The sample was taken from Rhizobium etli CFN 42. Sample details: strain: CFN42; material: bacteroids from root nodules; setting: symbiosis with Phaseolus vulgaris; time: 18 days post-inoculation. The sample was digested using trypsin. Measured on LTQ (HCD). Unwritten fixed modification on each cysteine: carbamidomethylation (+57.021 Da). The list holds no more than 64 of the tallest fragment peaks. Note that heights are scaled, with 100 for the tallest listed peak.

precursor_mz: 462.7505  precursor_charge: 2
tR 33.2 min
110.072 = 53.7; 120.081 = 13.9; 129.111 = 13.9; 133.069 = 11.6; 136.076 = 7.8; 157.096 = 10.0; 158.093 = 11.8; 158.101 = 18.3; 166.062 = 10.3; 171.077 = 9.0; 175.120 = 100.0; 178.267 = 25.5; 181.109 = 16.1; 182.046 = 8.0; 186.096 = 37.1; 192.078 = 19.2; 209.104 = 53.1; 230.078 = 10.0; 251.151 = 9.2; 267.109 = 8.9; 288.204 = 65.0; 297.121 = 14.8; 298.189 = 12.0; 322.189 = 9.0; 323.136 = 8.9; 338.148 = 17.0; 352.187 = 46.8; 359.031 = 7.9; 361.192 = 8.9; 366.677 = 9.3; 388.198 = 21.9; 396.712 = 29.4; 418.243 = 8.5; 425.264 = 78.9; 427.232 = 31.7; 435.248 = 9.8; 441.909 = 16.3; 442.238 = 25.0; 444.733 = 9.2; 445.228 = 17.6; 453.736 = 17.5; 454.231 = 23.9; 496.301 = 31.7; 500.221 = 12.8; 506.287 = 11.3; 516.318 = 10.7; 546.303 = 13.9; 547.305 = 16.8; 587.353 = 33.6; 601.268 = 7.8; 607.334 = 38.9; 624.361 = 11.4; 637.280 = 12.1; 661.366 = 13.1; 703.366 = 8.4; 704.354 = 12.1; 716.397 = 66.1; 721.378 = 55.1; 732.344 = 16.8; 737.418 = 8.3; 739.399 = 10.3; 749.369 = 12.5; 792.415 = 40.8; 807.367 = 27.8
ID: AHEAVELR
Probability correct: 99%
Molecular formula: C39H65N13O13; Error: +4.3 ppm; Protein's organism: Rhizobium etli; Neutral mass: 923.486 Da; Order taken from the database: V5-E6
Explained peaks:
  175.120 y1
  288.204 y2
  516.318 y4
  587.353 y5
  716.397 y6
  427.232 y7++
  209.104 b2
  338.148 b3
  158.093 y1-NH3
  181.109 a2
  110.072 immonium H